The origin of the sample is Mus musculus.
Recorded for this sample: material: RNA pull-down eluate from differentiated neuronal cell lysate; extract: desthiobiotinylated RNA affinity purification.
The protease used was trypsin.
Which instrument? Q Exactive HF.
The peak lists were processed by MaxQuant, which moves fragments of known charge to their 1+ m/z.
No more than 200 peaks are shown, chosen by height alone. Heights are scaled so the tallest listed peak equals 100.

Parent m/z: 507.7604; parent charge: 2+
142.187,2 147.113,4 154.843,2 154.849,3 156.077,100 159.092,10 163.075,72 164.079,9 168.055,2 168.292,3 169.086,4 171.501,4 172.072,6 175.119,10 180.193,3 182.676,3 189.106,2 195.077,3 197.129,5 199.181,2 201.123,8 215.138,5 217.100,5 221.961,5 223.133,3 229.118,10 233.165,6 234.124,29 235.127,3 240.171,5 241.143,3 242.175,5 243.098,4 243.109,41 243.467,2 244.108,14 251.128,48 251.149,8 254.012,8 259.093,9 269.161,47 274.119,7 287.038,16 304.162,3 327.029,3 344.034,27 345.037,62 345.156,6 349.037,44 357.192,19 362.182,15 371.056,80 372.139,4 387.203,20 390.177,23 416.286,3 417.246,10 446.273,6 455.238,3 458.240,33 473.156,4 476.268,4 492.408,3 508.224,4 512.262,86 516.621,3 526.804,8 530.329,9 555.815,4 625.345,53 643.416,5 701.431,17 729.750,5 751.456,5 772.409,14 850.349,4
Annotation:
- y1, 156.077
- imm W, 159.092
- b3, 243.109
- y2-H2O, 251.149
- y2, 269.161
- internal IGW, 357.192
- a4, 362.182
- b4, 390.177
- y3, 455.238
- y4, 512.262
- y5, 625.345
- y6, 772.409
Potential peptides:
- AGNFIGWLH	0.99
PTMs: none
Calculated mass: 1013.5083 Da
Precursor mass error: -2.0 ppm
Explained intensity: 37%
From protein: Staphylococcal nuclease domain-containing protein 1 (Snd1, Q78PY7)